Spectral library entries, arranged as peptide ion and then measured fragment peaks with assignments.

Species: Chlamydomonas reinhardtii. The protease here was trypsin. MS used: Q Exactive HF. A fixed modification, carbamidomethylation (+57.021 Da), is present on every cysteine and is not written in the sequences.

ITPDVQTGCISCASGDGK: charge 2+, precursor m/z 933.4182
1212.501,1000 y12
1323.529,489 y13-NH3
1341.547,452
1111.443,430 y11
1660.301,387
781.317,195 y8
955.510,149
586.330,131
894.381,121 y9
312.156,103 int PDV
694.276,98 y7
440.215,91 int PDVQ
213.087,86 int PD
463.212,65 y5
657.377,64
534.249,48 y6
242.150,33
410.801,32
215.141,26 b2
244.166,23
204.135,19 y2
284.160,18
175.118,17
257.197,14
187.144,13 a2
131.117,11
247.120,10
185.129,10
Match probability: 0.99

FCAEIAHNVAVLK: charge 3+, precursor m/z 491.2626
1143.616,1000
120.081,922 Imm-F
766.417,883
806.414,860
652.344,769
1256.709,744
642.389,624
944.513,612
895.400,561
780.468,521 y7
615.311,492
851.518,444 y8
592.320,430
705.401,384
735.378,369
582.838,365 y11++
636.318,341
129.102,327 y1-H2O
481.736,313
349.230,310
293.218,309
462.224,304
260.197,297 y2
165.102,294
479.279,288
461.728,280
361.116,266
648.354,264
422.215,258
199.181,256
586.330,243
521.281,218
110.071,213 Imm-H
130.086,204 y1-NH3
187.107,198
484.704,196
430.302,191 y4
493.195,179
466.250,176
397.204,171
637.192,164
241.063,160
419.042,146
136.076,137
262.151,130
308.107,122 b2
291.078,118
232.074,112
417.242,109
288.201,106
359.262,101 y3
197.128,91
351.204,90
173.092,87
284.195,87
191.117,83
628.596,75
333.193,73
233.630,73
143.117,69
294.180,65
511.321,62
272.171,59
258.145,59
254.149,57
227.175,56
102.055,56 Imm-E
270.181,55
592.432,51
625.294,50
649.281,49
547.432,47
218.149,46
166.061,43
169.096,38
173.128,37
123.989,33
178.052,31
201.135,30
170.637,27
116.071,26
257.124,25
163.074,22
153.064,22
146.061,20
112.087,19
127.244,18
118.564,15
Match probability: 0.99

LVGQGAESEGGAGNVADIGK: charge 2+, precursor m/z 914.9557
958.491,1000 y11
1174.571,965 y13
1395.264,785
1303.621,677 y14
1087.522,520 y12
1161.699,503
773.413,473 y8
907.146,399
503.281,319 y5
303.527,282
727.174,247
680.674,225
432.243,191 y4
204.134,147 y2
213.160,130 b2
317.218,130 y3
185.165,125 a2
285.156,82 int VGQ
175.119,57
266.541,49
259.496,48
243.109,46 int GQG
215.910,39
186.086,32 int GQ
257.198,31
147.113,23 y1
Match probability: 0.99

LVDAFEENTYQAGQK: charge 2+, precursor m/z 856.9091
1167.525,1000 y10
1038.480,767 y9
1600.751,618
1500.665,505 y13
776.363,502
909.434,490 y8
1314.605,371 y11
694.349,361 y6
328.186,273 b3
930.481,271
795.413,202 y7
403.230,197 y4
531.290,195 y5
613.145,174
514.261,174 y5-NH3
185.165,156 a2
695.522,146
667.275,120
500.274,91
420.425,89
458.225,76
371.227,68
213.160,67 b2
398.597,65
332.194,64 y3
277.118,55 int FE
175.120,45
286.141,41 int VDA
147.114,28 y1
129.102,24 y1-H2O
120.081,22 Imm-F
187.072,21 int DA
154.009,15
159.077,14 int DA-CO
Match probability: 0.99

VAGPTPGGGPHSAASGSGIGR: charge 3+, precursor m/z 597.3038
1364.666,1000 y16
1364.661,227
862.444,189 y10
704.374,132 y8
1465.707,130 y17
1346.651,120 y16-H2O
1267.625,99 y15
1389.683,98
775.399,86 y9
584.317,81
1096.554,67 y12
1142.663,67
810.885,64
633.326,63 y7
917.479,56
1210.586,50 y14
303.518,31
129.102,28
485.305,27
577.287,26 y13++
546.296,25 y6
503.233,23 int PGGGPH
553.236,21
171.112,21 b2
473.204,18
169.097,15
398.238,15
155.082,14 int GP
143.118,12 a2
309.157,12
175.119,11 y1
240.134,11
256.130,11 int GPT
Match probability: 0.99